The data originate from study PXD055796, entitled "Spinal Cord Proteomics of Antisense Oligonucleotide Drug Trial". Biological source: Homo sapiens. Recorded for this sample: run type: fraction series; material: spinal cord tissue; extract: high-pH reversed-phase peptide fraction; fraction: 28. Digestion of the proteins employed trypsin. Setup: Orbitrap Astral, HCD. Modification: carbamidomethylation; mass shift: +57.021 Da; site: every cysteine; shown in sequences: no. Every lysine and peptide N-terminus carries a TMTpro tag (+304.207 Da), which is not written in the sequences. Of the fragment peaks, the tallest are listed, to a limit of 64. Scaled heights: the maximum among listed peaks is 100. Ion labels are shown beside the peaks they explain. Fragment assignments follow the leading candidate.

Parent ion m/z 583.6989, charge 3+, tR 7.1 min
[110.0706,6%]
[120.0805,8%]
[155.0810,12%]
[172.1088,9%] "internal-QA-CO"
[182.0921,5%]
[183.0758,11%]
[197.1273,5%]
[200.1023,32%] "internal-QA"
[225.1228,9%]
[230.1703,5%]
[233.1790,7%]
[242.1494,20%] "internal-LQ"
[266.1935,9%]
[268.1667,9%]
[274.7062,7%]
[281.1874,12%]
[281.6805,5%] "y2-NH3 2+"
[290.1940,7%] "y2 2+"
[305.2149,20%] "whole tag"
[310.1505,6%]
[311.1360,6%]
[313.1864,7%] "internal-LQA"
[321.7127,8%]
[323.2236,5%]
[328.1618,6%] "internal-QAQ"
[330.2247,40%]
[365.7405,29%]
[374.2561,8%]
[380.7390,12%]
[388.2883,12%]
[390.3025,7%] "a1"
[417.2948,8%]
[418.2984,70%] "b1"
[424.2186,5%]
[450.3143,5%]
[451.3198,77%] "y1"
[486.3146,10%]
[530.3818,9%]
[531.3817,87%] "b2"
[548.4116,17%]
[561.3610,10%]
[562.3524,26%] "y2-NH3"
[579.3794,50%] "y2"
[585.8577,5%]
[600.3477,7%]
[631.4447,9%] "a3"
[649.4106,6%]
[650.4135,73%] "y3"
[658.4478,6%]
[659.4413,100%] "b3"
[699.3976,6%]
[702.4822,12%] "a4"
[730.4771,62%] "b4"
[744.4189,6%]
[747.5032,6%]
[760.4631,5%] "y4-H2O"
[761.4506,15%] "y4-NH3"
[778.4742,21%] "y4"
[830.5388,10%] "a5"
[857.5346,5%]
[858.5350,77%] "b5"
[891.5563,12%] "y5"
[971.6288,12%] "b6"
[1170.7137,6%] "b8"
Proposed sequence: LLQAQLQAQK (0.99)
PTMs: only the fixed ones
Mass error: -3.2 ppm
Share of listed intensity explained: 71%
Bond coverage: 9 of 9
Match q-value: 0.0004
Source protein: Pre-B-cell leukemia transcription factor-interacting protein 1 (PBXIP1, Q96AQ6)
Position in protein: 284-293